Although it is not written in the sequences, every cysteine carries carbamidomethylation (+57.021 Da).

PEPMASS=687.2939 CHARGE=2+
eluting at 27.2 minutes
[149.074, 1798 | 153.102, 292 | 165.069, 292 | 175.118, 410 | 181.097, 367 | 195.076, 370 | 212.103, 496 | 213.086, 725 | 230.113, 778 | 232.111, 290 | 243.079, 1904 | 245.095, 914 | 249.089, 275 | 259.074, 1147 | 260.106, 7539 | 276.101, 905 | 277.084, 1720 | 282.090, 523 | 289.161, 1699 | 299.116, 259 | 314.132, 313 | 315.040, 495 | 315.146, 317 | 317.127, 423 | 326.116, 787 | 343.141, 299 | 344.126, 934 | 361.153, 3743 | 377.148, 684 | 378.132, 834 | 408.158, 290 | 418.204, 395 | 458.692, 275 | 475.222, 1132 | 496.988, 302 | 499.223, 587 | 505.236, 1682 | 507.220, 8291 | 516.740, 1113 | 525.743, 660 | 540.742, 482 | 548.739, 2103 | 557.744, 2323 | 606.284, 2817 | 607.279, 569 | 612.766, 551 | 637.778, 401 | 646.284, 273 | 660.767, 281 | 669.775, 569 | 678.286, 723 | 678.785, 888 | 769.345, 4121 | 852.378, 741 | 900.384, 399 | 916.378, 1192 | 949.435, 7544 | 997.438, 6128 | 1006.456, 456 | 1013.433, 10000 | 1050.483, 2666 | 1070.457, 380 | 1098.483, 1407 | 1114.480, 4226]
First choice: MQTPM(ox)YTSENR
Probability correct: 99%
Mods: oxidation on M5; Precursor mass error: -1.4 ppm; Bonds covered: 9 of 10; Protein match: Factor associated with metabolism and energy (CCDC198, Q9NVL8); Protein positions: 138-148
Ions assigned:
175.118  y1
289.161  y2
418.204  y3
505.236  y4
606.284  y5
769.345  y6
916.378  y7
458.692  y7++
1013.433  y8
507.220  y8++
1114.480  y9
557.744  y9++
260.106  b2
361.153  b3
852.378  y7-CH4SO
949.435  y8-CH4SO
475.222  y8-CH4SO++
1050.483  y9-CH4SO
525.743  y9-CH4SO++
548.739  y9-H2O++
612.766  y10-H2O++
243.079  b2-NH3
343.141  b3-H2O
344.126  b3-NH3
232.111  a2
678.286  prec-H2O++
678.785  prec-NH3++
212.103  internal QT-H2O
230.113  internal QT
245.095  internal PM(ox)
408.158  internal PM(ox)Y

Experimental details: Material from Homo sapiens was analysed. Cleavage enzyme: trypsin. The fragmentation method was HCD.